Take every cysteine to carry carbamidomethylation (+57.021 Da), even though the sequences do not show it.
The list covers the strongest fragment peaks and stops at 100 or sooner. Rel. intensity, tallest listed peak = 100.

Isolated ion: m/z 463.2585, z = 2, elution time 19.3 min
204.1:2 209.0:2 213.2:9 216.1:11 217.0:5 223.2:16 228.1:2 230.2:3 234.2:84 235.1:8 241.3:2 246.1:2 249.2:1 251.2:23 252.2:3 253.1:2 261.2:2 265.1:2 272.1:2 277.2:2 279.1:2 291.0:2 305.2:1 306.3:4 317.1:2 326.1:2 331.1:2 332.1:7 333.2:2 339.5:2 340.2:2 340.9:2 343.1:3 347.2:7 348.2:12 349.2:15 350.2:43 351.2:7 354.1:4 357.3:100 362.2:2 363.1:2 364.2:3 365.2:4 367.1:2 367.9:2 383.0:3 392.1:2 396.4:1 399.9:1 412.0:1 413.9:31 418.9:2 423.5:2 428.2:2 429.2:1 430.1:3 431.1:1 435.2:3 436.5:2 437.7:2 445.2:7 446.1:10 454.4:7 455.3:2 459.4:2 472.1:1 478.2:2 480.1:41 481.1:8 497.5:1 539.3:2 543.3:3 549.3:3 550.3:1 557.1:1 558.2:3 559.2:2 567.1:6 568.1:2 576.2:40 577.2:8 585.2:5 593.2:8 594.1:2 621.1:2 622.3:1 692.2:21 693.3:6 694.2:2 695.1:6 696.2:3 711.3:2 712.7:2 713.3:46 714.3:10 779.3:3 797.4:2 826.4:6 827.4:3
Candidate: VLHINDSK (high, 99%)
Formula: C40H68N12O13
Monoisotopic mass: 924.5029 Da
Explained intensity: 63%
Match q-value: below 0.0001
Organism: Bacillus subtilis
Order not fixed by the main ion series: I4-N5
Identified fragments: b2 (213.2), y2-H2O (216.1), y4-H2O^2 or b4-H2O^2 (223.2), y2 (234.2), y3-H2O (331.1), y6-H2O^2 (348.2), y3 (349.2), b3 (350.2), b3 iso1 (351.2), y6^2 (357.3), y7^2 (413.9), y4-NH3 (446.1), y5-H2O (558.2), y5 (576.2), b6 (692.2), b6 iso1 (693.3), y6 (713.3), y6 iso1 (714.3), b7 (779.3), y7 (826.4), y7 iso1 (827.4)

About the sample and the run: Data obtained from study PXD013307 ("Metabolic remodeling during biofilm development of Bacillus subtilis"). Biological source: Bacillus subtilis subsp. subtilis NCIB 3610 = ATCC 6051 = DSM 10. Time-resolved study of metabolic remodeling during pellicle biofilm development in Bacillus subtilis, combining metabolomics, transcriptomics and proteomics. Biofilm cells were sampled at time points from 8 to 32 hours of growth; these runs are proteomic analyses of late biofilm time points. Sample conditions: strain: NCIB 3610; material: pellicle biofilm cells; time: 32 h. Proteolysis was carried out with trypsin. How were the ions fragmented? By HCD. Fragments were measured at unit resolution, so match them within 0.5 m/z.